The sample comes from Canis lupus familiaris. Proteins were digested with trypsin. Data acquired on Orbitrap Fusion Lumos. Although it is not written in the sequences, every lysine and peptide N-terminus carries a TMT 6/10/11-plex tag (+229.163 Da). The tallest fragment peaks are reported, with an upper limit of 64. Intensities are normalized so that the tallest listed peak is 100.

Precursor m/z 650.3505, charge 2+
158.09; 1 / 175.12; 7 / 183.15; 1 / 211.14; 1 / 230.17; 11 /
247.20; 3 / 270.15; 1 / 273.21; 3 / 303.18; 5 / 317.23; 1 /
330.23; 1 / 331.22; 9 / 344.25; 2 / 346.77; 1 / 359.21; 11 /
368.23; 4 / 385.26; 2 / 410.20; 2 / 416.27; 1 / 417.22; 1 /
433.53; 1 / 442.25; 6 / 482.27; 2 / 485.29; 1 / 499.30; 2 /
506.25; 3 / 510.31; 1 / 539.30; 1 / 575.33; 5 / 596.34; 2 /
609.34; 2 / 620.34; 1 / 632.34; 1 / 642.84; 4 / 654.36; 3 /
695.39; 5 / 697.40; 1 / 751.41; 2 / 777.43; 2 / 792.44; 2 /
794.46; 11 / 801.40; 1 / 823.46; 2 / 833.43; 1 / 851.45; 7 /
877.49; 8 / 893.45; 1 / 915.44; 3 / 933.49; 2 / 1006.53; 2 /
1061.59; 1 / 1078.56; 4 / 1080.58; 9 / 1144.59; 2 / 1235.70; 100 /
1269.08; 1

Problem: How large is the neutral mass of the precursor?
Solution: 1298.686 Da. Working: subtract the proton mass 1.00728 from the m/z, then multiply by 2.

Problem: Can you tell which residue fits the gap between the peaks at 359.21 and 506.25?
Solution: A gap of 147.04 fits methionine (M) with oxidation, residue mass 147.04.

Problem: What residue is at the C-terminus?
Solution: Arginine, i.e. R.

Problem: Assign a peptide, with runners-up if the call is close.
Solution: EM[Oxidation]PPTNPIR, probability 99%

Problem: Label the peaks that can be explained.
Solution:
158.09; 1 y1-NH3 / 175.12; 7 y1 / 183.15; 1 none / 211.14; 1 none / 230.17; 11 whole tag /
247.20; 3 none / 270.15; 1 none / 273.21; 3 none / 303.18; 5 none / 317.23; 1 none /
330.23; 1 none / 331.22; 9 a1 / 344.25; 2 none / 346.77; 1 none / 359.21; 11 b1 /
368.23; 4 y3-NH3 / 385.26; 2 y3 / 410.20; 2 internal PPTN / 416.27; 1 none / 417.22; 1 none /
433.53; 1 none / 442.25; 6 b2-CH4SO / 482.27; 2 y4-NH3 / 485.29; 1 none / 499.30; 2 y4 /
506.25; 3 b2 / 510.31; 1 none / 539.30; 1 b3-CH4SO / 575.33; 5 none / 596.34; 2 none /
609.34; 2 none / 620.34; 1 internal PPTNPI / 632.34; 1 none / 642.84; 4 none / 654.36; 3 none /
695.39; 5 none / 697.40; 1 y6 / 751.41; 2 none / 777.43; 2 y7-NH3 / 792.44; 2 none /
794.46; 11 y7 / 801.40; 1 b5 / 823.46; 2 none / 833.43; 1 none / 851.45; 7 b6-CH4SO /
877.49; 8 y8-CH4SO / 893.45; 1 none / 915.44; 3 b6 / 933.49; 2 none / 1006.53; 2 none /
1061.59; 1 b8-CH4SO / 1078.56; 4 none / 1080.58; 9 none / 1144.59; 2 none / 1235.70; 100 none /
1269.08; 1 none

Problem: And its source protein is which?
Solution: Stratifin (SFN, A0A8C0N3J1), residues 161 to 169.

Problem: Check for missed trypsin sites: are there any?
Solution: Count: 0.